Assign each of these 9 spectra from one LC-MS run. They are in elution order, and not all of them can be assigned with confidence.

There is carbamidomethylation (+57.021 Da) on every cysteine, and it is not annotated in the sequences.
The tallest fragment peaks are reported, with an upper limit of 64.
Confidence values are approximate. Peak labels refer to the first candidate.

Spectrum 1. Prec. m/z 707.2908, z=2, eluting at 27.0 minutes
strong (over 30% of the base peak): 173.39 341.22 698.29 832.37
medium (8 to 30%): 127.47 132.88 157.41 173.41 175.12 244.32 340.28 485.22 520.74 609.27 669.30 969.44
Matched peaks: y1 175.12, y5 669.30, y6 832.37, y7 969.44, y7 2+ 485.22, y8 2+ 520.74, precursor-H2O 2+ 698.29
Interpretation: EDEAHYYEAMR 0.99
Modifications: none; Intensity explained: 48%

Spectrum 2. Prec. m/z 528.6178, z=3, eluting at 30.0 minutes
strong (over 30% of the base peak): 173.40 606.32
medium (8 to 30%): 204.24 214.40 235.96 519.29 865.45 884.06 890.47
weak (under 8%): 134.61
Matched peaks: y5 519.29, y6 606.32, b8 865.45
Interpretation: VIHDTVAEISGVSTR 0.60

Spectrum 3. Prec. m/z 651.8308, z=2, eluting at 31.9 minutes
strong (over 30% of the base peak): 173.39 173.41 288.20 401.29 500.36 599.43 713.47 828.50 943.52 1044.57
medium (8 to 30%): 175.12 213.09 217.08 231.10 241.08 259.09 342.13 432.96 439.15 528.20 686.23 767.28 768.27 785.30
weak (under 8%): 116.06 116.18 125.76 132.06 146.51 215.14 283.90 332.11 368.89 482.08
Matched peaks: y1 175.12, y2 288.20, y3 401.29, y4 500.36, y5 599.43, y6 713.47, y7 828.50, y8 943.52, y9 1044.57, b2 259.09, b2-H2O 241.08, b3-H2O 342.13, b6-H2O 686.23, b7-H2O 785.30, a2 231.10, int(TD) 217.08, int(TDD) 332.11
Interpretation: EETDDNVVILR 0.99
Modifications: none; Intensity explained: 77%

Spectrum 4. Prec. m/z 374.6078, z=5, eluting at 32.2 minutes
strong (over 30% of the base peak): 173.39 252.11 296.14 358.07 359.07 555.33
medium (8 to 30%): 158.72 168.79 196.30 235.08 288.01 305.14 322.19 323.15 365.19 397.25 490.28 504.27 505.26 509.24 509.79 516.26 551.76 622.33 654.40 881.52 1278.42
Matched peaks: y3 397.25, y5 555.33, y6 654.40, y8 881.52, y9 2+ 509.79, b3 323.15, b11 2+ 551.76, b3-H2O 305.14, b5-H2O 505.26, int(ASH) 296.14, int(NHL) 365.19
Interpretation: ANHLSASAVHNLVASHIK 0.90
Modifications: none; Intensity explained: 38%

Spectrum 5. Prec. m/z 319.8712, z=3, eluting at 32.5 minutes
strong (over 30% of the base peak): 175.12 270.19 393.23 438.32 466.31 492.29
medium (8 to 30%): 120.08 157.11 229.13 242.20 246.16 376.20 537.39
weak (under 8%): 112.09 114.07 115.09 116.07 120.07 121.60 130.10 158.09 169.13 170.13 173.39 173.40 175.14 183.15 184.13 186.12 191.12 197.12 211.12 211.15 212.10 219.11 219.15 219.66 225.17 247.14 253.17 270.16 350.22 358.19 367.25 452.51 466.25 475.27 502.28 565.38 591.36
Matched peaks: y1 175.12, y2 246.16, y3 393.23, y3 2+ 197.12, y4 492.29, y5 591.36, b2 270.19, b3 367.25, b3 2+ 184.13, b4 466.31, b5 565.38, y1-H2O 157.11, y1-NH3 158.09, y2-NH3 229.13, y3-NH3 376.20, y4-NH3 475.27, b2-NH3 253.17, b3-NH3 350.22, a2 242.20, a4 438.32, a5 537.39, int(IP-CO) 183.15, int(FA-CO) 191.12, int(IP) 211.15, int(FA) 219.11, int(VF-CO) 219.15, int(VF) 247.14, immonium R-NH3 112.09, immonium F 120.08
Interpretation: RIPVVFAR 0.99
Modifications: none; Intensity explained: 92%

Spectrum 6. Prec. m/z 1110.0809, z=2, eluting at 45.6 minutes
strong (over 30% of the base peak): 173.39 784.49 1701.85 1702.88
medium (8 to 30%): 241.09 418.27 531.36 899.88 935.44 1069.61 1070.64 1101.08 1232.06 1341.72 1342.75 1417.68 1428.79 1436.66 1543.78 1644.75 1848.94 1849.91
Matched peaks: y4 418.27, y5 531.36, y8 784.49, y11 1069.61, y14 1341.72, y15 1428.79, y16 1543.78, y18 1701.85, y19 1848.94, b10 935.44, b15-H2O 1417.68, precursor-H2O 2+ 1101.08
Interpretation: VATVFGTDSGSQGDLPGVLASLK 0.90
Modifications: none; Intensity explained: 51%

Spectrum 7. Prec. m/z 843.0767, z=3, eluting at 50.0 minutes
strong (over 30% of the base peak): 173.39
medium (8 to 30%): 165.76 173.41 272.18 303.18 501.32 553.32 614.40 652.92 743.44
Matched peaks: y3 303.18, y5 501.32, y6 614.40, y7 743.44, a2 272.18
Interpretation: WIPFPTYQEGDESSFELVVAGR 0.60

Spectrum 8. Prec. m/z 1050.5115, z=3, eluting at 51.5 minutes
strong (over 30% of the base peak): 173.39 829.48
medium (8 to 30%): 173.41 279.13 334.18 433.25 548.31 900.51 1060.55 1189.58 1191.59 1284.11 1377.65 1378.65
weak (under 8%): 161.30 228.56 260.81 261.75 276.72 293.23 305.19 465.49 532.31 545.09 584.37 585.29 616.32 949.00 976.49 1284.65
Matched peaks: y3 305.19, y6 548.31, y9 829.48, y10 900.51, y11 1060.55, y12 1189.58, y14 1377.65, b3 334.18, b4 433.25, b5 532.31, b9 976.49, b12-NH3 1378.65
Interpretation: GLYVVSDEIYQQLTYGMECAPAIGSVASK 0.90
Modifications: only the fixed ones; Intensity explained: 42%

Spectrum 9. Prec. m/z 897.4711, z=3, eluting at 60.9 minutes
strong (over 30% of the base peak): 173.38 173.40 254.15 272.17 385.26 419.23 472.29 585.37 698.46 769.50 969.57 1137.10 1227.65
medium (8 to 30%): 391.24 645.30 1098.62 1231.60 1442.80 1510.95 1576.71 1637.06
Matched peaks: y2 272.17, y3 385.26, y4 472.29, y5 585.37, y6 698.46, y7 769.50, y9 969.57, y10 1098.62, y11 1227.65, b4 419.23, b3-H2O 254.15, b12-H2O 1231.60, a4 391.24
Interpretation: ASLFPSMTVESVTLEEAEALLSLPR 0.90
Modifications: none; Intensity explained: 68%

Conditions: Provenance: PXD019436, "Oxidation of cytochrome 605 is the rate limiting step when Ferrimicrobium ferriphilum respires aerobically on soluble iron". The analysed material came from Ferrimicrobium acidiphilum DSM 19497. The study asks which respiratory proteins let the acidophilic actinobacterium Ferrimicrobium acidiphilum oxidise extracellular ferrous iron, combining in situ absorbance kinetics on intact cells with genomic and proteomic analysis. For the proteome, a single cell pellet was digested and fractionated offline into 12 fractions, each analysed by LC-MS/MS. The peptides result from digestion with trypsin. Precursors were fragmented using HCD; instrument: Orbitrap Fusion.